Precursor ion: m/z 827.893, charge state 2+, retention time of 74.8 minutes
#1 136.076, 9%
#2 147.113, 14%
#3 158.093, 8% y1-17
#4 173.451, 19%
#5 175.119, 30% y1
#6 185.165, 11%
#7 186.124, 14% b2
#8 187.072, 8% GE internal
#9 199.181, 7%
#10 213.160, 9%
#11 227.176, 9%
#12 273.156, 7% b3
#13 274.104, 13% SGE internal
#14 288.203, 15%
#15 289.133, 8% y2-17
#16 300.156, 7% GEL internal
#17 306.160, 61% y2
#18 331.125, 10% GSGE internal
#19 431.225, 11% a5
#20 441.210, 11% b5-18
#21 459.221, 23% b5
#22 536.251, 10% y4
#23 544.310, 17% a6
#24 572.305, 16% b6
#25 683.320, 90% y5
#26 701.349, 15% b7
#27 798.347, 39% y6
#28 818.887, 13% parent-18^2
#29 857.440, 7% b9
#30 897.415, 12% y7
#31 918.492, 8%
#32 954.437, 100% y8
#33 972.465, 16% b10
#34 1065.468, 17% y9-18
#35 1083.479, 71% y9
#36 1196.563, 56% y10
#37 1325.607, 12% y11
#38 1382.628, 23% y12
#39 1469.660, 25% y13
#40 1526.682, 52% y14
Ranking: {"KGSGELEGVDFTEMR": "high"}
Mods: none; Formula: C69H111N19O26S; Calculated monoisotopic mass: 1653.7668 Da; Intensity explained: 89%; Bonds covered: 13 of 14; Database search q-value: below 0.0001; Source protein: Probable transcriptional regulatory protein FN1661 (FN1661, Q8RIE0); Species: Fusobacterium nucleatum; Measured neutral mass: 1653.771 Da; Residues whose order the peaks leave open: T12-E13

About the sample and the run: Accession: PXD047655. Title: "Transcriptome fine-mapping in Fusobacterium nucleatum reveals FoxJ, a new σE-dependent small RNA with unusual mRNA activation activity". The biological material was derived from Fusobacterium nucleatum subsp. nucleatum ATCC 23726. Conditions of this sample: strain: ATCC 23726; material: cells; genome: NZ_CP028109.1. Protein digestion was performed with trypsin. MS/MS on Orbitrap Fusion, fragmentation by HCD.